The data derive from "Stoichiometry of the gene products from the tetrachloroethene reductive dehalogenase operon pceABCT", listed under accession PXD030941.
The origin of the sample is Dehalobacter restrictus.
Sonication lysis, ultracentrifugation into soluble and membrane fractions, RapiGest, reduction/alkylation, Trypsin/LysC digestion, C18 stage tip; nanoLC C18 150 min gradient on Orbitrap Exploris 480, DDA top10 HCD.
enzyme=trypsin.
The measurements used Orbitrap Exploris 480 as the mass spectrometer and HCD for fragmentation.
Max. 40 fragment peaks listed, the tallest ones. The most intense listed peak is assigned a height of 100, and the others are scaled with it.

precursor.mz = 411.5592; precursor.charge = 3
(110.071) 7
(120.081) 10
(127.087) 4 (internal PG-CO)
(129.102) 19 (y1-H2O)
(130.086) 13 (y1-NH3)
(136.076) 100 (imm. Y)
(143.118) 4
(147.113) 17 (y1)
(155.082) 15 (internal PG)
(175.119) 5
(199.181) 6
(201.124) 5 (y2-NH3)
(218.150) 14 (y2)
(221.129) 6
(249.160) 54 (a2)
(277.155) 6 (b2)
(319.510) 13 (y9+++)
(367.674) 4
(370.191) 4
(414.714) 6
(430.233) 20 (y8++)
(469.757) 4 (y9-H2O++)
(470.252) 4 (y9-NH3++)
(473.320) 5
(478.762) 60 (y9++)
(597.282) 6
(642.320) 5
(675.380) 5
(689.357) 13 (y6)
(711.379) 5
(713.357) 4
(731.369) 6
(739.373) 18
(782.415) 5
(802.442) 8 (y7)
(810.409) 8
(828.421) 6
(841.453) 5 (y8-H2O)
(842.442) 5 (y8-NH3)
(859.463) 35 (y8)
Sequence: YLPGIGREEAK (99%)
Explained intensity: 77%; Backbone bonds with an ion: 6 of 10; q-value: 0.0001; Protein: Pur operon repressor (purR, A0A857DEY4); Protein positions: 69-79; Protein's organism: Dehalobacter restrictus; Neutral mass: 1231.656 Da